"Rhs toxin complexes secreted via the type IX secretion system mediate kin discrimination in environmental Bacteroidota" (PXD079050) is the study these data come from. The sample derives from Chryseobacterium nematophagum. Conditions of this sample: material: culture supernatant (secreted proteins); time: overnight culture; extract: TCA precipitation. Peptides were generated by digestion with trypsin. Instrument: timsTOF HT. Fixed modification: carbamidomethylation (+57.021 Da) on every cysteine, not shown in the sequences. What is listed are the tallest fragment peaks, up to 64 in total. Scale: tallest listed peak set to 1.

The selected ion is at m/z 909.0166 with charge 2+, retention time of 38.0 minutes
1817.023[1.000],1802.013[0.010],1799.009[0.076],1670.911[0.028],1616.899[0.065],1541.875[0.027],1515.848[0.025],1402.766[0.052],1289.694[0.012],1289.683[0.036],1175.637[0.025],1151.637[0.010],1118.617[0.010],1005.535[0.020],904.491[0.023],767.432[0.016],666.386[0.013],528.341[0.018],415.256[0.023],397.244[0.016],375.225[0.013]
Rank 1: SITILNGLTHTYKVEK, secure
Theoretical neutral mass: 1816.0094 Da | Explained intensity: 94% | Measured neutral mass: 1816.019 Da | Specificity: one end was not made by the enzyme | Residues the ladder does not order: S1-I2, Y12-K13
Assignments:
1817.023[1.000] "precursor",1802.013[0.010] "unknown",1799.009[0.076] "unknown",1670.911[0.028] "b15",1616.899[0.065] "y14",1541.875[0.027] "b14",1515.848[0.025] "y13",1402.766[0.052] "y12",1289.694[0.012] "unknown",1289.683[0.036] "y11",1175.637[0.025] "y10",1151.637[0.010] "b11",1118.617[0.010] "y9",1005.535[0.020] "y8",904.491[0.023] "y7",767.432[0.016] "y6",666.386[0.013] "y5",528.341[0.018] "b5",415.256[0.023] "b4",397.244[0.016] "b4-H2O",375.225[0.013] "y3"